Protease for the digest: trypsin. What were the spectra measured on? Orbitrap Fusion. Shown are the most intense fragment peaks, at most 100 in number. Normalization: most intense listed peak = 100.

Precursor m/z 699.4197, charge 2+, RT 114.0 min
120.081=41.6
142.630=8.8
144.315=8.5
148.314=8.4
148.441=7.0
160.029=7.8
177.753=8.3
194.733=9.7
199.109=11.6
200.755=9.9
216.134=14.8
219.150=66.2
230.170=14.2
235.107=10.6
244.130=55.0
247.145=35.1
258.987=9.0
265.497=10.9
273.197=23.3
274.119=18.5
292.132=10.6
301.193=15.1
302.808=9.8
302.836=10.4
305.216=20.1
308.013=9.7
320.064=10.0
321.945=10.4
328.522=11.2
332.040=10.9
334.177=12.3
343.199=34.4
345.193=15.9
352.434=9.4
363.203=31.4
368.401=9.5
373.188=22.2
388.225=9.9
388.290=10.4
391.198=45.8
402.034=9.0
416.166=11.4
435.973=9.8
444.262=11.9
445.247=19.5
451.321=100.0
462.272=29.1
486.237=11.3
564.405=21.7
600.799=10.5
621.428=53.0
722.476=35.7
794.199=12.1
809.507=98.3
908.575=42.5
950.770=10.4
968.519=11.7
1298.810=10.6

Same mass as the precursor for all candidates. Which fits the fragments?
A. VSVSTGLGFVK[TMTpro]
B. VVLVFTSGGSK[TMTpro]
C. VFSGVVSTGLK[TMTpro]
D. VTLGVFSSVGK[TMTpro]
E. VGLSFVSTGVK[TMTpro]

Answer C: VFSGVVSTGLK[TMTpro]. Matched b and y ions by option: 1 for A, 1 for B, 9 for C, 1 for D and 1 for E.

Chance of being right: 99%
Fragment matches:
- 451.321: y1
- 564.405: y2
- 621.428: y3
- 722.476: y4
- 809.507: y5
- 908.575: y6
- 247.145: b2
- 334.177: b3
- 391.198: b4
- 373.188: b4-H2O
- 219.150: a2
- 363.203: a4
- 235.107: int(FS)
- 244.130: int(SGV)
- 274.119: int(FSG-H2O)
- 292.132: int(FSG)
- 343.199: int(SGVV)
- 120.081: immonium F
- 305.216: whole tag